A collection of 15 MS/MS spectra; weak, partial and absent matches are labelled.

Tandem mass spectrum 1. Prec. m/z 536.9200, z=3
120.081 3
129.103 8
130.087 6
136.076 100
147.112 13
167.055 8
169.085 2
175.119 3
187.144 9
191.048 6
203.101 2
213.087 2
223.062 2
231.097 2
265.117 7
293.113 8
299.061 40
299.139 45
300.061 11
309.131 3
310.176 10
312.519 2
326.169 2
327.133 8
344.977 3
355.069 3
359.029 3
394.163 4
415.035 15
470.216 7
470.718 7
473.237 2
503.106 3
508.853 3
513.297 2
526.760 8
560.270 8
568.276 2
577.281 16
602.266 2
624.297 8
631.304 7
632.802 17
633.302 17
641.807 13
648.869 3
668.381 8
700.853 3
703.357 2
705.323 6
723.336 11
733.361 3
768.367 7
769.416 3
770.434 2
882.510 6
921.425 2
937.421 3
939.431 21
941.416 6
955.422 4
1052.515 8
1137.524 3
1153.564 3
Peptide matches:
#1 YYQ(+0.98)TIGNHASYYK | 0.80
#2 YYQTIGNHASYYK selected as M+1 | 0.10
Annotation (best match):
136.076 Imm-Y
299.139 a2
939.431 y8
633.302 y11-H2O++ M+1
632.802 y11-H2O++
577.281 y10++
641.807 y11++
147.112 y1
723.336 y12++
310.176 y2
327.133 b2
129.103 y1-H2O
1052.515 y9
526.760 y9++
560.270 y4
293.113 internal YQ(+0.98)
768.367 y6
470.718 y8++ M+1
631.304 y5
470.216 y8++
265.117 internal YQ(+0.98)-CO
130.087 y1-NH3
394.163 internal YQ(+0.98)T
1153.564 y10
309.131 internal GNH
568.276 y10-H2O++
231.097 internal Q(+0.98)T
213.087 internal Q(+0.98)T-H2O
921.425 y8-H2O
473.237 y3
203.101 internal Q(+0.98)T-CO

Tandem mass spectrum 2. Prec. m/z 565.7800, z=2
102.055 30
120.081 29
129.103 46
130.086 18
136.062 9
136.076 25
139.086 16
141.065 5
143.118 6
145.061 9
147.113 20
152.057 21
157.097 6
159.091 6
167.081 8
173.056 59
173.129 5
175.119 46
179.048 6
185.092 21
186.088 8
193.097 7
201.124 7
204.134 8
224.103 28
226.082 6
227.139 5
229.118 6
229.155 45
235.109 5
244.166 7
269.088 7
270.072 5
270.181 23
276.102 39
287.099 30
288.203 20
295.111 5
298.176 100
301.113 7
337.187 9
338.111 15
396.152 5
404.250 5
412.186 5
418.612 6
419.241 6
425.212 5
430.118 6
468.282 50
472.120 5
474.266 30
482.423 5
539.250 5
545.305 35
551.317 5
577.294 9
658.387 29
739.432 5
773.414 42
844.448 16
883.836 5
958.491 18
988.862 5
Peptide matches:
#1 (+43.01)-ENADLAGELR | 0.99
Annotation:
173.056 b1
175.119 y1
773.414 y7
545.305 y5
287.099 b2
102.055 Imm-E
474.266 y4
658.387 y6
288.203 y2
958.491 y9
844.448 y8
145.061 a1
269.088 b2-H2O
301.113 internal NAD
270.072 b2-NH3

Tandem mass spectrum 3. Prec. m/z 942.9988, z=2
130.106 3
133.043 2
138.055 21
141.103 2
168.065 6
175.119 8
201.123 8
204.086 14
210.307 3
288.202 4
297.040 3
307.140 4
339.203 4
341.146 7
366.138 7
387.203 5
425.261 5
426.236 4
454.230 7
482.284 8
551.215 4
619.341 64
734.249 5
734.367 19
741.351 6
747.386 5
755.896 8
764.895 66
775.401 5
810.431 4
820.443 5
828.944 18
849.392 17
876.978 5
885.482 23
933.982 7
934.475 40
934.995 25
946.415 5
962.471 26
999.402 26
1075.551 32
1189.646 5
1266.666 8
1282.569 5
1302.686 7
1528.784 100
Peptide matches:
#1 DLKPENILLDDHGHIR | 0.99
Annotation:
1528.784 y13
764.895 y13++
619.341 y5
934.475 parent-NH3++
1075.551 y9
962.471 y8
885.482 y15++
734.367 y6
828.944 y14++
849.392 y7
175.119 y1
482.284 y4
755.896 y13-H2O++
1266.666 b11
201.123 a2
933.982 parent-H2O++
1302.686 y11
454.230 internal PENI
341.146 internal PEN
876.978 y15-NH3++
425.261 y3
810.431 b7
288.202 y2
339.203 b3-H2O

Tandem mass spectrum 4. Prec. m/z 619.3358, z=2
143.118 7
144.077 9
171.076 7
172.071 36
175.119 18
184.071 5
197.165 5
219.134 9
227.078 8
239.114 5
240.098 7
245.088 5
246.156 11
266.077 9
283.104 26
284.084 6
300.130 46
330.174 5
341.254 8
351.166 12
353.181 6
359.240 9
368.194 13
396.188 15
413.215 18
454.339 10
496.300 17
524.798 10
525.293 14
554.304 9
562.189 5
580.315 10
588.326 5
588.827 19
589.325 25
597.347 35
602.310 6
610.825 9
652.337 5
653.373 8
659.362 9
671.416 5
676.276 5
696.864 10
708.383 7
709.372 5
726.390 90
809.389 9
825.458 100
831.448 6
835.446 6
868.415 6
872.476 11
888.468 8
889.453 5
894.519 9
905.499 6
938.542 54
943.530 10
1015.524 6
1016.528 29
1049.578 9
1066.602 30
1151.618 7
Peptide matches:
#1 (+43.01)-QQLVETHLAR | 0.99
Annotation:
825.458 y7
726.390 y6
938.542 y8
300.130 b2
172.071 b1
597.347 y5
1066.602 y9
283.104 b2-NH3
413.215 b3
175.119 y1
496.300 y4
396.188 b3-NH3
525.293 y9-NH3++
246.156 y2
580.315 y5-NH3
524.798 y9-H2O++
610.825 parent-NH3++
359.240 y3
1049.578 y9-NH3
144.077 a1
708.383 y6-H2O
239.114 internal TH

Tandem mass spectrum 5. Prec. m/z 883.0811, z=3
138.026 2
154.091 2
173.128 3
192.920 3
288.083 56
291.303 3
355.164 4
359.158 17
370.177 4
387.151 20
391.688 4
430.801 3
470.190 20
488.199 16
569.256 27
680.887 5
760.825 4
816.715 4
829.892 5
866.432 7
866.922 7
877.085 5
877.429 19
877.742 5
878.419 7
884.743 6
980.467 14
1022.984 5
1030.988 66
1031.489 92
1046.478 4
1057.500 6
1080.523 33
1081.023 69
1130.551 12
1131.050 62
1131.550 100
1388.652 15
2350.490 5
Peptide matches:
#1 DGDVTVTNDGATILSMMDVDHQ(+0.98)IAK | 0.90
Annotation:
1131.550 y21++ M+1
1031.489 y19++ M+1
1081.023 y20++ M+1
1030.988 y19++
1131.050 y21++
288.083 b3
1080.523 y20++
569.256 b6-H2O
387.151 b4
470.190 b5-H2O
359.158 a4
488.199 b5
1388.652 y12
980.467 y18++
1057.500 y9
877.085 parent-H2O+++

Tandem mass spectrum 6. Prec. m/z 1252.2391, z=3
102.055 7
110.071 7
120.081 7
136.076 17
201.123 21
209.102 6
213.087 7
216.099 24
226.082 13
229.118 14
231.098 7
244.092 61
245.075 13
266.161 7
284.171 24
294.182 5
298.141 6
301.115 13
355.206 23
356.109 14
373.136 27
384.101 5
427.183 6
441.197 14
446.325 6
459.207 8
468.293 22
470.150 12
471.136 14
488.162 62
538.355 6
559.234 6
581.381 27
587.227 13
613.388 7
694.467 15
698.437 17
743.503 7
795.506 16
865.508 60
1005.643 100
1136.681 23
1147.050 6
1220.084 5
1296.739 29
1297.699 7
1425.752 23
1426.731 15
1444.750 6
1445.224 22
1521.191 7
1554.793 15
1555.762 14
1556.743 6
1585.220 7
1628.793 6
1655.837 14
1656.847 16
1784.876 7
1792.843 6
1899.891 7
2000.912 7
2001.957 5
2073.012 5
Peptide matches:
#1 NEEDVGAGDQGLMFGYATDETEEC(+57.02)MPLTIILAHK | 0.99
Annotation:
1005.643 y9
488.162 b4
244.092 b2
1296.739 y11
581.381 y5
373.136 b3
284.171 y2
216.099 a2
1425.752 y12
355.206 y3
1136.681 y10
468.293 y4
136.076 Imm-Y
1656.847 y14 M+1
795.506 y7
694.467 y6
1554.793 y13
471.136 b4-NH3
1655.837 y14
356.109 b3-NH3
245.075 internal ED
301.115 internal GDQ
226.082 b2-H2O
587.227 b5
470.150 b4-H2O
231.098 internal ET
110.071 Imm-H
1784.876 y15
120.081 Imm-F
213.087 internal ET-H2O
1899.891 y16
102.055 Imm-E
266.161 y2-H2O
559.234 a5
538.355 internal PLTII
209.102 internal AH
1220.084 y21++

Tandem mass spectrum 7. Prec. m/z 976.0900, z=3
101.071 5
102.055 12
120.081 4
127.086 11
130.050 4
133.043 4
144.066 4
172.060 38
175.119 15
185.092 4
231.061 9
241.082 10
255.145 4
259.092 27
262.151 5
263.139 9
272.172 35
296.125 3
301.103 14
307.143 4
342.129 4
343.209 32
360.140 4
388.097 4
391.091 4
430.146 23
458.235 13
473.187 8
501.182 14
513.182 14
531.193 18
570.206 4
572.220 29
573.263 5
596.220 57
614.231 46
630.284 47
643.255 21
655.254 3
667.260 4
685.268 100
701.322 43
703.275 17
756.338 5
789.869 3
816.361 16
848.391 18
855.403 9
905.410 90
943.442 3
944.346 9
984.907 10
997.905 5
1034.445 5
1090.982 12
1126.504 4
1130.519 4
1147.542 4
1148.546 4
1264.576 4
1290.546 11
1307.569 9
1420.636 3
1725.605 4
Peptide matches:
#1 (+42.01)-MDDDIAALVVDNGSGM(+15.99)C(+57.02)KAGFAGDDAPR | 0.70
#2 (+42.01)-M(+15.99)DDDIAALVVDNGSGMC(+57.02)KAGFAGDDAPR | 0.20
Annotation (best match):
905.410 y9
630.284 y6
701.322 y7
272.172 y2
343.209 y3
848.391 y8
175.119 y1
458.235 y4
573.263 y5
1264.576 y12
120.081 Imm-F
133.043 Imm-C(cam)
255.145 y2-NH3

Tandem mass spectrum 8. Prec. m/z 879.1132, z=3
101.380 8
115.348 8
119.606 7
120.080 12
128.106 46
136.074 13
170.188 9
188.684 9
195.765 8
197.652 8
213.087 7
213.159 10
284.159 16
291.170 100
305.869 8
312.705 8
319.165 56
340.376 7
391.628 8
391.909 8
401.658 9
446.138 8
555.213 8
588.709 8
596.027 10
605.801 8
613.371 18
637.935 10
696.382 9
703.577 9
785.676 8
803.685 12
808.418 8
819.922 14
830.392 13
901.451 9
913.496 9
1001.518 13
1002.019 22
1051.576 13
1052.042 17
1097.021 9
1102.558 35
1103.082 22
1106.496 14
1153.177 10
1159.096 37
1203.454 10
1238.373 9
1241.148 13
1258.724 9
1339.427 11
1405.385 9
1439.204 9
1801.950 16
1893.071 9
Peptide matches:
#1 (+42.01)-LYITTSLYSAWDKQFYPDLIR | 0.90
Annotation:
291.170 a2
319.165 b2
128.106 a1
1159.096 y19++
1102.558 y18++
1002.019 y16++ M+1
613.371 y5
1052.042 y17++
819.922 y13++
1001.518 y16++
1051.576 y8
136.074 Imm-Y
120.080 Imm-F
901.451 y14++
213.087 internal PD

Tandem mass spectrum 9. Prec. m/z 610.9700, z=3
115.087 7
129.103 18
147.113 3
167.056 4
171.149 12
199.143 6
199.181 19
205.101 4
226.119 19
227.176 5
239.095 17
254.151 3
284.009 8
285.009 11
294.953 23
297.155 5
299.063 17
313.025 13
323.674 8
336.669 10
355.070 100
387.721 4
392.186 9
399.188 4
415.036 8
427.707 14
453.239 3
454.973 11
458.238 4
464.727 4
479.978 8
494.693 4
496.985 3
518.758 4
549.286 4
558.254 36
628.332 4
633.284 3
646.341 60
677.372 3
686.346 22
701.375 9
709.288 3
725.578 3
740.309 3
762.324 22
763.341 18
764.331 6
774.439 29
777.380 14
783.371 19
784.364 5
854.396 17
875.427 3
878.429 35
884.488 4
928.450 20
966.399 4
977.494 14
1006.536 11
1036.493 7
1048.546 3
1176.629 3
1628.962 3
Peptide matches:
#1 KQN(+0.98)ADPQAVTMPATETK | 0.55
#2 KQ(+0.98)NADPQAVTMPATETK | 0.45
Annotation (best match):
646.341 y6
558.254 b5
878.429 y8
783.371 b7
129.103 y1-H2O
854.396 b8
427.707 b8++
777.380 y7
977.494 y9
392.186 b7++
323.674 y6++
1036.493 b10-H2O
297.155 internal PQA
399.188 internal PATE
518.758 b10-H2O++
549.286 y5
628.332 y6-H2O
633.284 b12-NH3++
1048.546 y10
147.113 y1

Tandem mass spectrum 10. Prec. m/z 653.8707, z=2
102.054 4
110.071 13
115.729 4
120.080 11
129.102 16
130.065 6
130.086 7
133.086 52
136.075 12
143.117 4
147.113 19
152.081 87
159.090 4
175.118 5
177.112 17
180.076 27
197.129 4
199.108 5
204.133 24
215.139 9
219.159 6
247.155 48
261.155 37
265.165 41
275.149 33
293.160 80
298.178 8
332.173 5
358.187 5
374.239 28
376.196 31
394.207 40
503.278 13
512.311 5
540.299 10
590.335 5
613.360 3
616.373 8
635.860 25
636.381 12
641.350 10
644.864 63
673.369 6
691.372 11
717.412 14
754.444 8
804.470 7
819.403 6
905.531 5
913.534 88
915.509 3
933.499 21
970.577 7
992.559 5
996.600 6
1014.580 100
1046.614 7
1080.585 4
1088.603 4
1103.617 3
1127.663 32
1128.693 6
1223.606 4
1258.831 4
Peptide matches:
#1 (+42.01)-HLTPVTLELGGK | 0.99
Annotation:
1014.580 y10
913.534 y9
152.081 a1
293.160 b2
644.864 parent-H2O++
265.165 a2
394.207 b3
261.155 y3
275.149 b2-H2O
1127.663 y11
376.196 b3-H2O
374.239 y4
180.076 b1
204.133 y2
933.499 b8
147.113 y1
129.102 y1-H2O
717.412 y7
503.278 y5
110.071 Imm-H
691.372 b6
540.299 internal PVTLE
215.139 internal LT
130.086 y1-NH3
673.369 b6-H2O
199.108 internal TP
102.054 Imm-E
197.129 internal PV
1103.617 b10

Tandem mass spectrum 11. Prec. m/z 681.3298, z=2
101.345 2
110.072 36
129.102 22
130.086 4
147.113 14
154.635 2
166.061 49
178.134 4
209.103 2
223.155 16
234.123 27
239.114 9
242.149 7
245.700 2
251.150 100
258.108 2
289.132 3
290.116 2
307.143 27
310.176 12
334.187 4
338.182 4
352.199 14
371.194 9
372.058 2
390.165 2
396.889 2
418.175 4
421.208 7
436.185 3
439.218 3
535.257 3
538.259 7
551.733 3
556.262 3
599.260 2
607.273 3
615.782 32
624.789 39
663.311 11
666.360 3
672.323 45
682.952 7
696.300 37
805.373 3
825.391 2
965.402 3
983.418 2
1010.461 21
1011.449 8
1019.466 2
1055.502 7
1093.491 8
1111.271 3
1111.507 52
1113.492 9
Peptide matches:
#1 IHTGEKPYEC(+57.02)K | 0.60
#2 IHTGEKPYQ(+0.98)C(+57.02)K | 0.20
#3 LHTGEKPYQ(+0.98)C(+57.02)K | 0.10
Annotation (best match):
251.150 b2
1111.507 y9
672.323 parent-H2O++
624.789 y10++
696.300 y5
110.072 Imm-H
615.782 y10-H2O++
307.143 y2
129.102 y1-H2O
1010.461 y8
223.155 a2
352.199 b3
147.113 y1
239.114 internal HT
1093.491 y9-H2O
538.259 b5
1055.502 b9
334.187 b3-H2O
130.086 y1-NH3
418.175 y3-H2O
289.132 y2-H2O
666.360 b6
556.262 y9++
436.185 y3
290.116 y2-NH3
390.165 internal PYE

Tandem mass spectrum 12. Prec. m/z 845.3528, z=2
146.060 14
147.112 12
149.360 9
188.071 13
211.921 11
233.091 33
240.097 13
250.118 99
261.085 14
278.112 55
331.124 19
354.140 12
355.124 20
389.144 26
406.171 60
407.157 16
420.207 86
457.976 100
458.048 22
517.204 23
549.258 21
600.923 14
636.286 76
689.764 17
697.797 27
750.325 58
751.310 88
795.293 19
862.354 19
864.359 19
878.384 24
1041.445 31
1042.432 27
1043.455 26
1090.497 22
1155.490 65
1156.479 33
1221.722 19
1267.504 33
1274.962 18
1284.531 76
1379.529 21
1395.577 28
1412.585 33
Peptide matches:
#1 NYQQN(+0.98)YQNSESGEK | 0.55
#2 NYQQ(+0.98)NYQNSESGEK | 0.40
Annotation (best match):
250.118 a2
420.207 y4
636.286 y6
1284.531 y11
406.171 b3
750.325 y7
278.112 b2
1156.479 y10
1267.504 y11-NH3
1412.585 y12
1041.445 y9
1395.577 y12-NH3
697.797 y12-H2O++
389.144 b3-NH3
878.384 y8
517.204 b4-NH3
331.124 internal NSE
795.293 b6-NH3
407.157 internal QN(+0.98)Y
261.085 b2-NH3
147.112 y1

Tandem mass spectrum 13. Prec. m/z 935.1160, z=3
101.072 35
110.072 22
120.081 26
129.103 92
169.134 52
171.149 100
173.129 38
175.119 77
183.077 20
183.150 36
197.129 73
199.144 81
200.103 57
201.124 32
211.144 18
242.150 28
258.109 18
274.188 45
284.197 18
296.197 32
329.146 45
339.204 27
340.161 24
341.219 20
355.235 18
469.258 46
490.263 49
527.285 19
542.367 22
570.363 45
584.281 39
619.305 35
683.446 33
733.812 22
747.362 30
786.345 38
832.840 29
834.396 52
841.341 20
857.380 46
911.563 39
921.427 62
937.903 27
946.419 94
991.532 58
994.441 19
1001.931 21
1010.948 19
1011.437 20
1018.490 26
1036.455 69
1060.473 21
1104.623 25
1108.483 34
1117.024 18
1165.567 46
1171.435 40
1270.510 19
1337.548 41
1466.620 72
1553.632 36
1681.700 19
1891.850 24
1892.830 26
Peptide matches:
#1 KTVAGIIVEPIQSEGGDNHASDDFFR selected as M+1 | 0.90
Annotation:
946.419 y17++
175.119 y1
1466.620 y13
469.258 y3
857.380 y7
570.363 b6
1337.548 y12
911.563 b9
584.281 y4
786.345 y6
1553.632 y14
101.072 Imm-Q
1108.483 y9
683.446 b7
832.840 y15-NH3++
242.150 internal AGI
937.903 y17-NH3++
339.204 internal PIQ
120.081 Imm-F
1891.850 y17
110.072 Imm-H
542.367 a6
733.812 y13++
1060.473 y19++
1001.931 y18-H2O++
841.341 y15++
341.219 internal VAGI
1681.700 y15
994.441 y8
1010.948 y18++
355.235 internal AGII
1117.024 y20++
284.197 internal GII

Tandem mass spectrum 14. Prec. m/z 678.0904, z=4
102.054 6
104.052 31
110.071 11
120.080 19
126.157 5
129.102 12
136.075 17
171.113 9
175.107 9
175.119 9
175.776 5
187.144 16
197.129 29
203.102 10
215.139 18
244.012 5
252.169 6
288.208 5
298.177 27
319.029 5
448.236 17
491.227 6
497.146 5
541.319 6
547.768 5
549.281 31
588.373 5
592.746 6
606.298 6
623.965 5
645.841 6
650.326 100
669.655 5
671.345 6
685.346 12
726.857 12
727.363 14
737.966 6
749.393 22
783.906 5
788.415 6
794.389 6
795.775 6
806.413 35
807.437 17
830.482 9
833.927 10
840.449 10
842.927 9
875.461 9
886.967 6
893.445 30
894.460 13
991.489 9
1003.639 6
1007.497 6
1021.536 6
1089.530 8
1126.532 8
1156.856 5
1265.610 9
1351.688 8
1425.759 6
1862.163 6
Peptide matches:
#1 LTTPTYGDLNHLVSATMSGVTTC(+57.02)LR selected as M+1 | 0.90
Annotation:
650.326 y5
806.413 y7
549.281 y4
104.052 Imm-M
893.445 y8
197.129 b2-H2O
298.177 b3-H2O
749.393 y6
215.139 b2
136.075 Imm-Y
448.236 y3
187.144 a2
110.071 Imm-H
833.927 b16-H2O++
203.102 internal TT
1265.610 y12-H2O
175.107 internal TT-CO
175.119 y1
842.927 b16++
1089.530 y20-NH3++
1425.759 b13
788.415 y7-H2O
1007.497 y19-H2O++
783.906 b15-NH3++
288.208 y2

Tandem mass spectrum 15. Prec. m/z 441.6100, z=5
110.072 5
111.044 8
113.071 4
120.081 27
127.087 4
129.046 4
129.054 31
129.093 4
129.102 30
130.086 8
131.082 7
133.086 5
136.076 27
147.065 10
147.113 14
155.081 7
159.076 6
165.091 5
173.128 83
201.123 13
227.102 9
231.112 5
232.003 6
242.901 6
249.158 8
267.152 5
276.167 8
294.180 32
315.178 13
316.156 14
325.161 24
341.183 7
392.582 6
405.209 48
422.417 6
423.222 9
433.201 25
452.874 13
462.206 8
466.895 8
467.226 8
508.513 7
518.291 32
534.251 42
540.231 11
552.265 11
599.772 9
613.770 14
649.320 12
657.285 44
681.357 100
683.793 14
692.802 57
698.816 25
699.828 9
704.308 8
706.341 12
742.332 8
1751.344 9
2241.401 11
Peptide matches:
#1 ASFNHFDKDHGGALGPEEFK selected as M+1 | 0.90
Annotation:
692.802 b13++
405.209 y3-H2O
657.285 b12++
534.251 y4-H2O
294.180 y2
129.102 y1-H2O
120.081 Imm-F
325.161 y5++
316.156 y5-H2O++
683.793 b13-H2O++
147.113 y1
649.320 y5
706.341 y6
552.265 y4
423.222 y3
227.102 internal PE
462.206 b13+++
704.308 b6
130.086 y1-NH3
155.081 internal GP
131.082 a2
159.076 b2
110.072 Imm-H
127.087 internal GP-CO

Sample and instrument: Taxonomy: Homo sapiens. Digestion: trypsin. MS2 fragmentation method: HCD.